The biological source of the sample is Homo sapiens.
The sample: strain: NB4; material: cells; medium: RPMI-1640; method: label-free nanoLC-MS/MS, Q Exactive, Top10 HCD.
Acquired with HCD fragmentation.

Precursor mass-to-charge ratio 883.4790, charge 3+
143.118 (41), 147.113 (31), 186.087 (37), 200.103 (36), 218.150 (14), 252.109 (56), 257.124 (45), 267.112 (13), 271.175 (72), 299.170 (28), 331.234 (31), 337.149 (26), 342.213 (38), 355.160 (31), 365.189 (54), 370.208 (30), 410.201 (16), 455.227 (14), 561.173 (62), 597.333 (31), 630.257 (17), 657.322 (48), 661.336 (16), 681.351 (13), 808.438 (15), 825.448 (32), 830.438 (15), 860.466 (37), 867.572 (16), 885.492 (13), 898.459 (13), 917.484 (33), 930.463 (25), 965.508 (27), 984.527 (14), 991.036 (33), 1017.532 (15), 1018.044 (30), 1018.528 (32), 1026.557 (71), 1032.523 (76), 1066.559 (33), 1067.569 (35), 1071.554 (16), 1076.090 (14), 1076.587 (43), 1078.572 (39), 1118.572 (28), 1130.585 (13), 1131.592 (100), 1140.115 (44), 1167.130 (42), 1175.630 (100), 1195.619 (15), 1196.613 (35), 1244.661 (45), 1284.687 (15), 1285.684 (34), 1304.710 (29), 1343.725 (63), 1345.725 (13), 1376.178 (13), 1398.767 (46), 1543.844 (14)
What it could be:
1. GAGIAQVAAATGHTVVLVDQTEDILAK (99%)
Chemical formula: C115H194N32O39
Monoisotopic mass: 2647.4181 Da
Precursor error: -1.1 ppm
Intensity explained: 52%
Bond coverage: 15 of 26
Protein match: Hydroxyacyl-coenzyme A dehydrogenase, mitochondrial (HADH, Q16836)
Residues: 39-65
Stretches of unproven order: G1-G3, A9-H13, T14-V15, Q20-I24
Interpreted peaks: [(147.113, "y1"), (186.087, "b3"), (200.103, "int AQ"), (218.150, "y2"), (271.175, "y5-H2O++"), (299.170, "b4"), (331.234, "y3"), (342.213, "a5"), (370.208, "b5"), (597.333, "b7"), (860.466, "y16-H2O++"), (917.484, "y8"), (991.036, "y19++"), (1017.532, "y20-H2O++"), (1018.044, "y20-NH3++"), (1026.557, "y20++"), (1032.523, "y9"), (1067.569, "y21-NH3++"), (1076.090, "y21++"), (1131.592, "y10"), (1140.115, "y22++"), (1167.130, "y23-NH3++"), (1175.630, "y23++"), (1244.661, "y11"), (1343.725, "y12"), (1543.844, "y14")]